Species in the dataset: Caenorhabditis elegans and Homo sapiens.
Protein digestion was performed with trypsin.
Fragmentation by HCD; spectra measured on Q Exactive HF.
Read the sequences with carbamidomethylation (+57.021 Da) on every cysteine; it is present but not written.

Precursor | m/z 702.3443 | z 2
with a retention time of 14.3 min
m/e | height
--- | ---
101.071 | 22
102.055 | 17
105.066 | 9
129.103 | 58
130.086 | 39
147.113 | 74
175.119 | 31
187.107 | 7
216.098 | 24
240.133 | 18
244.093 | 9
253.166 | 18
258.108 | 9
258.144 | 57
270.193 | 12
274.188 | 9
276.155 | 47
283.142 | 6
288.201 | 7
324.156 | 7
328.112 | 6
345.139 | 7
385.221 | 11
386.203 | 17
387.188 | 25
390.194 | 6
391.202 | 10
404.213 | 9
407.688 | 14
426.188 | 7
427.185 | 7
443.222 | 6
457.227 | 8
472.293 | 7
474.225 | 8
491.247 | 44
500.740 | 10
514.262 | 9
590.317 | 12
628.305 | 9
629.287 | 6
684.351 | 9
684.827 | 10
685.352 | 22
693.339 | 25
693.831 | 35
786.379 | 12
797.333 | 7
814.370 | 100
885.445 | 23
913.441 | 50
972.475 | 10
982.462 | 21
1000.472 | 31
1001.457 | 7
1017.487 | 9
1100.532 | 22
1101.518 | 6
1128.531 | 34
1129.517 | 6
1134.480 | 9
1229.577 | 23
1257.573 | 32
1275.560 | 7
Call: IRDENGEVSQEK (confidence 99%)
Mods: none
Matched intensity: 82%
Cleavages seen: 9 of 11
Taxon: Caenorhabditis elegans
Order not shown by the fragments: I1-R2, G6-E7
Fragment annotation:
- 101.07: imm. Q
- 102.06: imm. E
- 129.10: y1-H2O
- 130.09: y1-NH3
- 147.11: y1
- 187.11: int. VS
- 216.10: int. SQ
- 244.09: int. EN
- 253.17: b2-NH3
- 258.11: int. QE
- 258.14: y2-H2O
- 270.19: b2
- 276.16: y2
- 345.14: int. SQE
- 385.22: b3
- 386.20: y3-H2O
- 387.19: y3-NH3
- 404.21: y3
- 407.69: b7++
- 457.23: b8++
- 474.23: y4-NH3
- 491.25: y4
- 500.74: b9++
- 514.26: b4
- 590.32: y5
- 628.31: b5
- 629.29: b11++
- 693.34: prec-H2O++
- 693.83: prec-NH3++
- 786.38: a7
- 814.37: b7
- 885.45: a8
- 913.44: b8
- 972.48: a9
- 982.46: b9-H2O
- 1000.47: b9
- 1001.46: y9-H2O
- 1100.53: a10
- 1128.53: b10
- 1229.58: a11
- 1257.57: b11